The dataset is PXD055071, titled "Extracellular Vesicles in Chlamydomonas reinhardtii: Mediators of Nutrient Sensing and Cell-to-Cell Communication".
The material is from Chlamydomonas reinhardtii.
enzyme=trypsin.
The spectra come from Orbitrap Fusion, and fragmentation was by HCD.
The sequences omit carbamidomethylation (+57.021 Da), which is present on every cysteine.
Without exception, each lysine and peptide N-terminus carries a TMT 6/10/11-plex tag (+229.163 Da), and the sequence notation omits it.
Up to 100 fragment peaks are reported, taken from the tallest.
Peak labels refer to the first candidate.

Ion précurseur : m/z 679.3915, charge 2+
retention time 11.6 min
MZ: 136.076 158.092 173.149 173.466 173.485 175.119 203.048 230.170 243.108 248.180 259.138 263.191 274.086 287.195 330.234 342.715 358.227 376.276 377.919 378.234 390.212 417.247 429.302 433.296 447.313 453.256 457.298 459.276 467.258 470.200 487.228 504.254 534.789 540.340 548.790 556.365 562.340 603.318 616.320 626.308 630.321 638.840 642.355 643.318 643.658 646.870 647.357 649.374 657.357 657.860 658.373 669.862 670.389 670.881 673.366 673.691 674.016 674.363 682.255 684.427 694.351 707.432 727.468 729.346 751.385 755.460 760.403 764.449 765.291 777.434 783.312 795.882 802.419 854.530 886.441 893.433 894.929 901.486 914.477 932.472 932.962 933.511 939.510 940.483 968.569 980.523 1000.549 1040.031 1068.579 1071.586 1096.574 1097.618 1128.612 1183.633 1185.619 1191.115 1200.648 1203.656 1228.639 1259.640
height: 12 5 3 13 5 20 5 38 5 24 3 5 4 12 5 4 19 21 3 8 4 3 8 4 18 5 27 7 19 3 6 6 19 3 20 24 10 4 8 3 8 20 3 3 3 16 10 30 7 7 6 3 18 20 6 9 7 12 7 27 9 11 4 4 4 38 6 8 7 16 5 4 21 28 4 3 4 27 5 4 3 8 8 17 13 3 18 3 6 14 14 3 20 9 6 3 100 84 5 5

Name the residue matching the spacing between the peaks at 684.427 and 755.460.
The step is 71.033; alanine (A) has residue mass 71.037 and matches it.

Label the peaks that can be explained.
* 230.170 = intact tag
* 755.460 = b6
* 854.530 = b7
* 457.298 = b3
* 901.486 = y8
* 684.427 = b5
* 556.365 = b4
* 802.419 = y7
* 670.881 = p-NH3²⁺
* 175.119 = y1
* 358.227 = b2
* 670.389 = p-H2O²⁺
* 1000.549 = y9
* 1071.586 = y10
* 968.569 = b8
* 287.195 = b1
* 674.363 = y6
* 429.302 = a3
* 487.228 = y4-NH3
* 504.254 = y4
* 158.092 = y1-NH3
* 330.234 = a2
* 727.468 = a6
* 603.318 = y5
* 390.212 = y3

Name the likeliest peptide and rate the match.
GAVVQAVNQSR (0.99)